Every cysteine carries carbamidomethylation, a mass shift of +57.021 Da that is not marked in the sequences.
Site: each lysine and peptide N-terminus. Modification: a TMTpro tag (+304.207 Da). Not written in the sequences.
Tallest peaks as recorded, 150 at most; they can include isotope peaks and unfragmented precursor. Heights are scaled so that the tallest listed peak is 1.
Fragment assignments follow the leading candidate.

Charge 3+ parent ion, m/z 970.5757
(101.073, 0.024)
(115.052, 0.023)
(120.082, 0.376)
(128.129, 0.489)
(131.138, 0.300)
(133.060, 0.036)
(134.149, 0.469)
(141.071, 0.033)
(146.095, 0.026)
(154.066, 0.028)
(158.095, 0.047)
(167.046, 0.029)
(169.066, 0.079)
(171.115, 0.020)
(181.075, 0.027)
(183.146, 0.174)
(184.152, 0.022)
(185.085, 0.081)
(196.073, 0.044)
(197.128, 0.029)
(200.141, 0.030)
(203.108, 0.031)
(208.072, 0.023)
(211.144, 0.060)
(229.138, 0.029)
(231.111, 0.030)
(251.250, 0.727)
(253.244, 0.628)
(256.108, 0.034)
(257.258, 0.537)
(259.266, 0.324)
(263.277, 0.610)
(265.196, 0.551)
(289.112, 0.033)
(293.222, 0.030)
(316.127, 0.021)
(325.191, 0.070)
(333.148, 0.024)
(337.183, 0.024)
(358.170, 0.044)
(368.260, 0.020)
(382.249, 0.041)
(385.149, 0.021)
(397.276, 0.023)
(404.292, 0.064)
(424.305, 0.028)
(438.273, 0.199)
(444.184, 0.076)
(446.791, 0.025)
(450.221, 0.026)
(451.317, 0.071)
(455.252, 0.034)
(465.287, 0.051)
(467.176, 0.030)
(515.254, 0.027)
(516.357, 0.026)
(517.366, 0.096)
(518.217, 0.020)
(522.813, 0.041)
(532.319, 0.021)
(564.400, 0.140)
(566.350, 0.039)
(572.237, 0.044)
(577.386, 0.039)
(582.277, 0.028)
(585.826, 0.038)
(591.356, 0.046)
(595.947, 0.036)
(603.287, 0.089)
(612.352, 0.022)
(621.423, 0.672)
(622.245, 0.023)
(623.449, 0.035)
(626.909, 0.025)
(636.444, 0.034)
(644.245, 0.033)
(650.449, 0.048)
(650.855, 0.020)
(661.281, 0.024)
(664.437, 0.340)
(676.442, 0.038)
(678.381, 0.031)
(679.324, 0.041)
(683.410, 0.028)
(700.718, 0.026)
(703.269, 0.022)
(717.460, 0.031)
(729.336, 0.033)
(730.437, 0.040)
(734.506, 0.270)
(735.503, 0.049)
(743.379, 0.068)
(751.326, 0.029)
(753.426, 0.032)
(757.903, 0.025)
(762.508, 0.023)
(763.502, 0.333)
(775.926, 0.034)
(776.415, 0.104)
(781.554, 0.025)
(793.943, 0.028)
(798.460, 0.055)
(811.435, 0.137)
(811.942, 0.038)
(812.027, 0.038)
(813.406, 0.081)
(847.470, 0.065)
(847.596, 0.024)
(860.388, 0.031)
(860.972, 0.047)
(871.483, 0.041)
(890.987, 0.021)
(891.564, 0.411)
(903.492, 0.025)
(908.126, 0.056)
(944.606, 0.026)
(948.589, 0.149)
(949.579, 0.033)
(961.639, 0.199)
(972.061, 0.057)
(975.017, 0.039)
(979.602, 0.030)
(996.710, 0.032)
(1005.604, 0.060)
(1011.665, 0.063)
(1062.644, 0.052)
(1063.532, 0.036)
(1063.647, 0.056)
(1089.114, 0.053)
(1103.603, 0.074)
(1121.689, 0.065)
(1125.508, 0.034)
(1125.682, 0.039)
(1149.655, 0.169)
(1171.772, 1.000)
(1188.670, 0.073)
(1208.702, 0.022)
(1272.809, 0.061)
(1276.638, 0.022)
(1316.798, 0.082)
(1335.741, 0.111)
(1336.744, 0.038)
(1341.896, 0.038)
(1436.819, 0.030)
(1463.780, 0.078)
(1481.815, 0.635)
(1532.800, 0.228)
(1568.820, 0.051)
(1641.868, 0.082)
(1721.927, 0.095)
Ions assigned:
* 451.317 = y1 +K
* 564.400 = y2 +L
* 621.423 = y3 +G
* 734.506 = y4 +I
* 847.596 = y5 +L
* 424.305 = y5^2
* 961.639 = y6 +N
* 1171.772 = y8 +PL
* 1341.896 = y10 +AV
* 798.460 = y21^3
* 517.366 = b2 +VI
* 664.437 = b3 +F
* 763.502 = b4 +V
* 891.564 = b5 +Q
* 948.589 = b6 +G
* 1005.604 = b7 +G
* 1062.644 = b8 +G
* 1149.655 = b9 +S
* 1481.815 = b12 +GQF
* 1568.820 = b13 +S
* 944.606 = y6-NH3
* 1188.670 = b10-H2O
* 1463.780 = b12-H2O
* 1721.927 = b15-NH3
* 636.444 = a3
* 735.503 = a4
* 197.128 = int(VP)
* 211.144 = int(PL)
* 438.273 = int(PLNL)
* 120.082 = imm. F
* 128.129 = reporter ion
* 131.138 = reporter ion
* 134.149 = reporter ion
* 1063.647 = b8 isotope
Likeliest peptide: VIFVQGGGSGQFSAVPLNLIGLK
Match probability: 0.99
Modifications: only the fixed ones
Calculated monoisotopic mass: 2908.7035 Da
Precursor error: +0.6 ppm
Matched intensity: 47%
Cleavages seen: 17 of 22

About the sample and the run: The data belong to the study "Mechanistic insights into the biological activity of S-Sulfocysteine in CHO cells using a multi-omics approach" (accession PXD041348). The sample originates from Cricetulus griseus. Conditions of this sample: run type: fraction series; strain: CHO-K1 GS; material: cells; extract: tryptic peptides, high pH reversed-phase fraction; fraction: fraction 2. The protease used was trypsin. Spectra from timsTOF Pro.